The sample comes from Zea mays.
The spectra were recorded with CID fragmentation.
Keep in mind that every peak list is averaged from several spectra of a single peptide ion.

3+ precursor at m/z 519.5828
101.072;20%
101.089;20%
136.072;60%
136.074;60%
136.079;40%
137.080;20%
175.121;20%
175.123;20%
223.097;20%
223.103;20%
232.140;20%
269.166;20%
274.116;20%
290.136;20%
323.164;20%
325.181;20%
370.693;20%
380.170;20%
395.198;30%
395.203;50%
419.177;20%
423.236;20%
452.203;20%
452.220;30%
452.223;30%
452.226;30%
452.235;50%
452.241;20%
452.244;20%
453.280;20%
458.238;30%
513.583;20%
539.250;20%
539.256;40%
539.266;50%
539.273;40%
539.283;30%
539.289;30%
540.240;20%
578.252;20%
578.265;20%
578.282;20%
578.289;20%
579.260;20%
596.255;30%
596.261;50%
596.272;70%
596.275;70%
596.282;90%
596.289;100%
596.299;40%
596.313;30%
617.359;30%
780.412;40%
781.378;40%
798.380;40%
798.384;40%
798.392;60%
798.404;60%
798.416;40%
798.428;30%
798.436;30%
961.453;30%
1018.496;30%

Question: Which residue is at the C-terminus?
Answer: R, arginine.

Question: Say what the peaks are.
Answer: 175.121 y1 +R, 232.140 y2 +G, 395.203 y3 +Y, 452.226 y4 +G, 539.256 y5 +S, 596.282 y6 +G, 380.170 y7++ +Y, 453.280 b4, 798.404 b7 +EES, 961.453 b8 +Y, 1018.496 b9 +G, 578.265 y6-H2O, 579.260 y6-NH3, 290.136 y6-NH3++, 780.412 b7-H2O, 781.378 b7-NH3, 513.583 precursor-H2O+++, 101.072 Imm-Q, 136.074 Imm-Y

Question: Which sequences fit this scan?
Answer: KPQVEESYGSGYGR
Confidence: very high
Not ruled out: -

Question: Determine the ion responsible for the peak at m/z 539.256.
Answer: The ion observed at m/z 539.256 is y5. It represents the last 5 residues (SGYGR), charge 1+.

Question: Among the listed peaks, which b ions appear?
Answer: b4, b7, b8 and b9.